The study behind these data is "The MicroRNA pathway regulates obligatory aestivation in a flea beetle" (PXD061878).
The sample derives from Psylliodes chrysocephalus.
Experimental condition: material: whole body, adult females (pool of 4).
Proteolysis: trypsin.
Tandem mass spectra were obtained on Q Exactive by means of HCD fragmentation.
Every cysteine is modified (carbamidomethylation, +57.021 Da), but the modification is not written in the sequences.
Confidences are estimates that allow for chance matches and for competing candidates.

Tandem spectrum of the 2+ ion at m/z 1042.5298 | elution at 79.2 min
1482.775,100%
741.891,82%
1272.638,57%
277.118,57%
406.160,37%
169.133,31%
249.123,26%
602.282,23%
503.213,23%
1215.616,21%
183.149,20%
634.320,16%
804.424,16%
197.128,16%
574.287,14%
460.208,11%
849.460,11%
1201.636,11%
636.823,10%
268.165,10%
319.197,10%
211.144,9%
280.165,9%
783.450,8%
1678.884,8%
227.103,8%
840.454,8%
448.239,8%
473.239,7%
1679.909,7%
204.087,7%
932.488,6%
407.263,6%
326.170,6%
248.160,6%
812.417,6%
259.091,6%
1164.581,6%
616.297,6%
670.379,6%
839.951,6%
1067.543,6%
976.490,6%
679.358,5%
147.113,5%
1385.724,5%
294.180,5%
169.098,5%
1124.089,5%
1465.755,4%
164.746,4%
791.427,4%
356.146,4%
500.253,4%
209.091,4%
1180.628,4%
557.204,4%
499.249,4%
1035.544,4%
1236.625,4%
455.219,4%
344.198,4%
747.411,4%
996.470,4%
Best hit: FEEPVPIGPWQGIWEATK 0.99
Formula: C100H142N22O27
Monoisotopic mass: 2083.0415 Da
Cleavages seen: 15 of 17
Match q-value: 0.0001
Organism: Psylliodes chrysocephalus
Order not shown by the fragments: F1-E2, P9-W10
Fragment matches: y1 at 147.113 | internal PV-CO at 169.133 | internal PI-CO at 183.149 | internal PV at 197.128 | internal EP-H2O at 209.091 | internal PI at 211.144 | internal EP at 227.103 | y2 at 248.160 | a2 at 249.123 | internal EE at 259.091 | internal PIG at 268.165 | b2 at 277.118 | internal PVP at 294.180 | y3 at 319.197 | internal EPV at 326.170 | internal EEP at 356.146 | b3 at 406.160 | internal PVPI at 407.263 | y4 at 448.239 | internal IWEA at 500.253 | b4 at 503.213 | a5 at 574.287 | b5 at 602.282 | y5 at 634.320 | y11++ at 636.823 | internal PIGPWQ at 679.358 | y13++ at 741.891 | y6 at 747.411 | y14++ at 791.427 | y7 at 804.424 | b7 at 812.417 | y15++ at 839.951 | y15++ M+1 at 840.454 | y8 at 932.488 | y10 at 1215.616 | y11 at 1272.638 | y12 at 1385.724 | y13-NH3 at 1465.755 | y13 at 1482.775 | y15 at 1678.884